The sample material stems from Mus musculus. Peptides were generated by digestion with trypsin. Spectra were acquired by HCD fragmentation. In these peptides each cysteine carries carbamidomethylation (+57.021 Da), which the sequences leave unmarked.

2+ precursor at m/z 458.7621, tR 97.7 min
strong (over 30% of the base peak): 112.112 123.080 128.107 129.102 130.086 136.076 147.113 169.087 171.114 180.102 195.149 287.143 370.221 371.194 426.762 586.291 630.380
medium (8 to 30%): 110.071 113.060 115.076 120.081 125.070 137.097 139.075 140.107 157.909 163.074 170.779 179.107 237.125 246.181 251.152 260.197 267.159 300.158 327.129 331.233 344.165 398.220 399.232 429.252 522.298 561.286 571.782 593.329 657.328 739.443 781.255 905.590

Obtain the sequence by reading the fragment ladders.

Neutral mass 915.510 Da (precursor m/z 458.7621, 2+).

y series, read from the C-terminus, starting from water plus a proton (19.018):
y1 147.113: +128.095 = K
y2 260.197: +113.084 = L/I
y3 331.233: +71.036 = A
y? 630.380: +299.147 = a gap, perhaps L/I + W
Final y -> MH+: 286.14 = a gap, not read here

b series, read from the N-terminus, starting from a proton (1.007):
b1 140.107: +139.100 = L/I with the terminal +26.02
b2 287.143: +147.036 = M(+15.99)
b3 344.165: +57.022 = G
b5 586.291: +242.126 = a gap, perhaps E + L/I, or K + N
b6 657.328: +71.037 = A
From the final b ion to the whole peptide (MH+ minus water): 241.18 = a gap, perhaps K + L/I

Together the steps give (+26)-LM(ox)G[242.126 Da]ALK, with each open stretch written as its mass. Mass does not tell L from I, so L stands for either.

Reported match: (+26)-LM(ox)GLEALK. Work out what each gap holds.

242.126 = LE (calculated 242.127)
Peptide mass: 915.510 Da (calculated).

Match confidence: high
Assignments:
147.11 → y1
260.20 → y2
331.23 → y3
630.38 → y6
140.11 → b1
287.14 → b2
344.17 → b3
586.29 → b5
657.33 → b6
129.10 → y1-H2O
130.09 → y1-NH3
593.33 → b6-CH4SO
112.11 → a1
426.76 → precursor-CH4SO(2+)
300.16 → internal GLE
371.19 → internal GLEA